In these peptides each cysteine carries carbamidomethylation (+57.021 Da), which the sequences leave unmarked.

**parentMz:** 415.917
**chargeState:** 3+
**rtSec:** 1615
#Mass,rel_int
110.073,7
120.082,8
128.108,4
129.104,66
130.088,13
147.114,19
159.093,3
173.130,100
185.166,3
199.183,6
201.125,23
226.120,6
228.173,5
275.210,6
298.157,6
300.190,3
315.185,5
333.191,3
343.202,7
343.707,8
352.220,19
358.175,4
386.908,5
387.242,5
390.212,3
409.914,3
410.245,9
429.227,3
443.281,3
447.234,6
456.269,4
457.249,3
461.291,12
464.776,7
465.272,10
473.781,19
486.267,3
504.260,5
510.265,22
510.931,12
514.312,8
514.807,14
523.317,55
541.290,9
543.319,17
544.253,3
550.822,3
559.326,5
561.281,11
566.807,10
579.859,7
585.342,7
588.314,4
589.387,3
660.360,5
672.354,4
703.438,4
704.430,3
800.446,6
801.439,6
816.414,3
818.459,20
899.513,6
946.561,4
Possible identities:
1. SLVKDNKWKK: 0.99
PTMs: none; Elemental formula: C57H96N16O15; Backbone bonds with an ion: 9 of 9; Species: Homo sapiens; Neutral mass: 1244.729 Da; Residues the ladder does not order: none
Peaks accounted for: 147.11: y1; 275.21: y2; 461.29: y3; 589.39: y4; 703.44: y5; 352.22: y5^2+; 818.46: y6; 946.56: y7; 473.78: y7^2+; 523.32: y8^2+; 579.86: y9^2+; 386.91: y9^3+; 201.13: b2; 543.32: b5; 129.10: y1-18; 130.09: y1-17; 443.28: y3-18; 343.71: y5-17^2+; 800.45: y6-18; 801.44: y6-17; 464.78: y7-18^2+; 465.27: y7-17^2+; 514.31: y8-18^2+; 514.81: y8-17^2+; 173.13: a2; 409.91: prec-18^3+; 410.25: prec-17^3+; 228.17: internal VK; 315.19: internal KW; 343.20: internal VKD; 358.18: internal KDN; 429.23: internal NKW; 544.25: internal DNKW; 159.09: immonium W; 387.24: y9^3+ isotope

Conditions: Sample origin: Homo sapiens. Peptides were produced with trypsin as the protease. The technique used to fragment the peptides was HCD.